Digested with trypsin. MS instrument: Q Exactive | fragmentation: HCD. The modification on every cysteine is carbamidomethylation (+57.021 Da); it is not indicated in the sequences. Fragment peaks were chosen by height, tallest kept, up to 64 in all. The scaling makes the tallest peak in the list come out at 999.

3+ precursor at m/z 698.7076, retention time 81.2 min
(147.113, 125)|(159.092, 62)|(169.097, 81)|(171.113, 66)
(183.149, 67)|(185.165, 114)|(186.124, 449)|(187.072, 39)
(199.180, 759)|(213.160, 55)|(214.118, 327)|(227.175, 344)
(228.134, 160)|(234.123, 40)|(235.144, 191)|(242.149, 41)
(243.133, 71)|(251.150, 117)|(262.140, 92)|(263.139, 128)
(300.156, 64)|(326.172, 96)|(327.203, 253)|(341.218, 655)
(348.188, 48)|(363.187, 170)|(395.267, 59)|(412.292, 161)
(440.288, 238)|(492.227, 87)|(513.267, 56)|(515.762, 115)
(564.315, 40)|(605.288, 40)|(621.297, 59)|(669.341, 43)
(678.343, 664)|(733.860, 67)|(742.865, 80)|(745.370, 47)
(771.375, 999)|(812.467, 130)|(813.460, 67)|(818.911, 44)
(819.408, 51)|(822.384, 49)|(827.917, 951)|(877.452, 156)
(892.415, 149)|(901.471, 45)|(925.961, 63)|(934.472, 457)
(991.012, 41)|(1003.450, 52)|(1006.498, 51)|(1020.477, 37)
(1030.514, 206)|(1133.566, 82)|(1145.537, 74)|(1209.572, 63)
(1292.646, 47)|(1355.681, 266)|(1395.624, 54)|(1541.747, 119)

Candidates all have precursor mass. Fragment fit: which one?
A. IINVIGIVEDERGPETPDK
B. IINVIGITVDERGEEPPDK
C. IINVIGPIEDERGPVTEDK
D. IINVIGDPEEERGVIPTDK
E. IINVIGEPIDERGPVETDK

E, which is IINVIGEPIDERGPVETDK. In terms of matched b and y ions, the counts are 12 for A, 12 for B, 18 for C, 13 for D and 21 for E.

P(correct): 0.99
Fragment ions:
147.113: y1
171.113: internal IG
185.165: internal VI-CO
186.124: internal NV-CO
187.072: internal GE
199.180: a2
213.160: internal VI
214.118: internal NV
227.175: b2
228.134: internal IN
262.140: y2
300.156: internal IGE
326.172: internal PID
327.203: internal INV
341.218: b3
363.187: y3
412.292: a4
440.288: b4
492.227: y4
515.762: y9++
621.297: y11-NH3++
669.341: y12-H2O++
678.343: y12++
733.860: y13-H2O++
742.865: y13++
745.370: y7
771.375: y14++
818.911: y15-H2O++
819.408: y15-NH3++
827.917: y15++
877.452: y16++
901.471: y8
925.961: y17-NH3++
934.472: y17++
991.012: y18++
1030.514: y9
1145.537: y10
1355.681: y12
1541.747: y14